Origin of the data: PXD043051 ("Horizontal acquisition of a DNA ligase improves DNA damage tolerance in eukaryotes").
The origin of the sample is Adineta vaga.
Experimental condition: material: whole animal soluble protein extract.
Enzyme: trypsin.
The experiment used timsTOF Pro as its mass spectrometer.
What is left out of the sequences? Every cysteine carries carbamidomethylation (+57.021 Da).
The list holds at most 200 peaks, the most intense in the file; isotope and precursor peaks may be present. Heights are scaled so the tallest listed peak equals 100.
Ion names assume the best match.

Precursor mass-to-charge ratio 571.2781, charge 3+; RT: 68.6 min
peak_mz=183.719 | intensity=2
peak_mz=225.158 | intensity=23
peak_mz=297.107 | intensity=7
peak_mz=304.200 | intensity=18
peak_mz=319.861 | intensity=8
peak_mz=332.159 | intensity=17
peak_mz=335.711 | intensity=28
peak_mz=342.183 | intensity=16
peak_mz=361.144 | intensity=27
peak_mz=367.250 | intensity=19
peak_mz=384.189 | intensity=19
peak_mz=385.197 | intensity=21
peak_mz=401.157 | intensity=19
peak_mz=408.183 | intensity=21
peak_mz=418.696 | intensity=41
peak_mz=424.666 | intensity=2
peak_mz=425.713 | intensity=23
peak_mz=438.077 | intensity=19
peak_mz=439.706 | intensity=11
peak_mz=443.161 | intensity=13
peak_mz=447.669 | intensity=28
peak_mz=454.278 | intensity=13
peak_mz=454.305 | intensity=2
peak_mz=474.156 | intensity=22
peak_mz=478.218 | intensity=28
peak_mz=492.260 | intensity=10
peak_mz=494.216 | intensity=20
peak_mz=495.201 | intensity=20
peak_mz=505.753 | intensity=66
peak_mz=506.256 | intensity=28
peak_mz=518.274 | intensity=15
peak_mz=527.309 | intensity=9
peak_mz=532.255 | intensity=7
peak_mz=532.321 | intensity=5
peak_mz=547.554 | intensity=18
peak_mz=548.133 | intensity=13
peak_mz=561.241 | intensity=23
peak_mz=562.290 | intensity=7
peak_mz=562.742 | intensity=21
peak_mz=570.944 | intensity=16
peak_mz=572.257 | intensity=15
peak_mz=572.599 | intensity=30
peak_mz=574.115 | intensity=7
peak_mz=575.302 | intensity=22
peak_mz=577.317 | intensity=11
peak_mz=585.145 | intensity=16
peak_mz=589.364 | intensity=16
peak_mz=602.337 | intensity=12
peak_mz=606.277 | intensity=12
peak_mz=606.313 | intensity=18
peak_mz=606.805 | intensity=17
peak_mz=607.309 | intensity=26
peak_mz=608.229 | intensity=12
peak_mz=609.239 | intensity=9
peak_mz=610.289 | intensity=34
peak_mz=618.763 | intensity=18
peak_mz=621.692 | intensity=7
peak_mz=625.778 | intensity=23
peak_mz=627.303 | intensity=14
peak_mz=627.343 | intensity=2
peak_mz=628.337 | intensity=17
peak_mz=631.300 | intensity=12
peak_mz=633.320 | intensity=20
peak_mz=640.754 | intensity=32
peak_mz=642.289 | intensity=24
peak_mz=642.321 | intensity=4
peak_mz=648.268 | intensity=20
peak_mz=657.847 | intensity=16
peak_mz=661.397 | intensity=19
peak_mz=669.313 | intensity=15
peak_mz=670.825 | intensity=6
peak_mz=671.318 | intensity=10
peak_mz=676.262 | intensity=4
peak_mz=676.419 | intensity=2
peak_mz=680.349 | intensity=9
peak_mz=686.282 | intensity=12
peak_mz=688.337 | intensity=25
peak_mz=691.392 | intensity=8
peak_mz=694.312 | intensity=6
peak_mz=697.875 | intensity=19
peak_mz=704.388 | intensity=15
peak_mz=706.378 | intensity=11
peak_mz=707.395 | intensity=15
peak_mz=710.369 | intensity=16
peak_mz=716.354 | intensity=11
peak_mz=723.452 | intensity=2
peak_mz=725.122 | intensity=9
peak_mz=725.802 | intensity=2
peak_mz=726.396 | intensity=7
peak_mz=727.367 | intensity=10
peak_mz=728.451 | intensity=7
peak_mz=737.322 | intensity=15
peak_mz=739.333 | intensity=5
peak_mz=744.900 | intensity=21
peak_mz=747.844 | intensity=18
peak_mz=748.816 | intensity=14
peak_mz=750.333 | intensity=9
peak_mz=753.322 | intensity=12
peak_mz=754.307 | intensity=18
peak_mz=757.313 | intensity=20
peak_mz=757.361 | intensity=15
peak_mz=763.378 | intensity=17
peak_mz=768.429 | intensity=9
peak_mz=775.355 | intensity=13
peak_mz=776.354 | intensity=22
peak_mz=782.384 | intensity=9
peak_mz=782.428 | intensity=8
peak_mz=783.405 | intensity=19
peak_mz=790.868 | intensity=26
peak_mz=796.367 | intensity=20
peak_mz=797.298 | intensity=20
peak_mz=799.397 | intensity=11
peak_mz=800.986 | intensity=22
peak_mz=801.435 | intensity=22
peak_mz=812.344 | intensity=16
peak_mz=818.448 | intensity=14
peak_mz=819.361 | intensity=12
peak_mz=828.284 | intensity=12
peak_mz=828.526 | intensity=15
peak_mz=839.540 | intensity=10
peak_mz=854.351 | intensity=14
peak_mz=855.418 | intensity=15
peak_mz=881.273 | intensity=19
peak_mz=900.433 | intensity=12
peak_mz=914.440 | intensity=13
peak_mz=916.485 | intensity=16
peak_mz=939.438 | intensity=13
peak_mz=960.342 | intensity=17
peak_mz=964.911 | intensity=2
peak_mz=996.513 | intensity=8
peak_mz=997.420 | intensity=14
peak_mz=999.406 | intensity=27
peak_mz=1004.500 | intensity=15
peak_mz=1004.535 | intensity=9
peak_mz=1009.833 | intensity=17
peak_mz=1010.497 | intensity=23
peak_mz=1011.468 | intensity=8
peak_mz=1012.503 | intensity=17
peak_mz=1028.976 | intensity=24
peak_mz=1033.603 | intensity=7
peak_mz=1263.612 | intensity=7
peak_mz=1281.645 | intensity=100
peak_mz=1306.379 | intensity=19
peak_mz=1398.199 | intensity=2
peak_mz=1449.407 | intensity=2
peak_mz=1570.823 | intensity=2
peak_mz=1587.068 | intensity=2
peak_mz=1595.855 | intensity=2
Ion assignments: y4 = 532.255, y5 +H = 669.313, y6 +L = 782.384, y8 +PM = 1010.497, y8²⁺ = 505.753, y9²⁺ +L = 562.290, y11 +AS = 1281.645, y12²⁺ +I = 697.875, y13²⁺ +M = 763.378, b8 = 799.397, y3-NH3 = 384.189, y11-H2O = 1263.612, y8²⁺ iso1 = 506.256
Ranked matches:
#1 GEMIASLPMLHMEPR [90%]
Chemical formula: C73H122N20O21S3
Theoretical neutral mass: 1710.8256 Da
Precursor mass error: -7.6 ppm
Bonds covered: 9 of 14